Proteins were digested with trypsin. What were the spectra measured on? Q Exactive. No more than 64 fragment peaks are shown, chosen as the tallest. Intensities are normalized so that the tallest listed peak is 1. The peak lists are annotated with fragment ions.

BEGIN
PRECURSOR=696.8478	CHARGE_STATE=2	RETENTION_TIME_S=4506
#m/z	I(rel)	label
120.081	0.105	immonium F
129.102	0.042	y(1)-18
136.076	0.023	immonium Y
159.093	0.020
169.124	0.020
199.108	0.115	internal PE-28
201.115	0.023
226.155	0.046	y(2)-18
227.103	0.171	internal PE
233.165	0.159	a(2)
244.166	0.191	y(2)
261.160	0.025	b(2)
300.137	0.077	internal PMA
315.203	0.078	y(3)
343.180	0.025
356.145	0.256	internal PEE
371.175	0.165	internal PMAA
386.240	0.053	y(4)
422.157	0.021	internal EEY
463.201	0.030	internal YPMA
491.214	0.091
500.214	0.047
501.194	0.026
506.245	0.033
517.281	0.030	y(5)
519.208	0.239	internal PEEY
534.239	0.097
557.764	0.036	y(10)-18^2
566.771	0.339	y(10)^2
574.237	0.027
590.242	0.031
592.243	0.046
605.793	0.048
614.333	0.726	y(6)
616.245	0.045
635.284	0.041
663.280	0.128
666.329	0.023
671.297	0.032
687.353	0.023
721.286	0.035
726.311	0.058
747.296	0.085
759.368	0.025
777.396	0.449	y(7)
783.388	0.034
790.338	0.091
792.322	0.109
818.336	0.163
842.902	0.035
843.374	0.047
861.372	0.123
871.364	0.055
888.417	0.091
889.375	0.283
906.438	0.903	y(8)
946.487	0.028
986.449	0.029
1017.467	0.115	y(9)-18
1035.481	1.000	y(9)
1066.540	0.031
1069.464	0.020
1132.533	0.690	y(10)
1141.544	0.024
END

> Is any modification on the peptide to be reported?
No modification to report.

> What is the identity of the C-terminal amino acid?
K (lysine).

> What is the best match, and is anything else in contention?
FLPEEYPMAAPK (prob. 0.99)

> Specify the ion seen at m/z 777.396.
m/z 777.396 is due to y(7), that is, the last 7 residues (YPMAAPK), charge 1+.

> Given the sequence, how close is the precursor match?
Theoretical m/z 696.8470; mass error +1.1 ppm.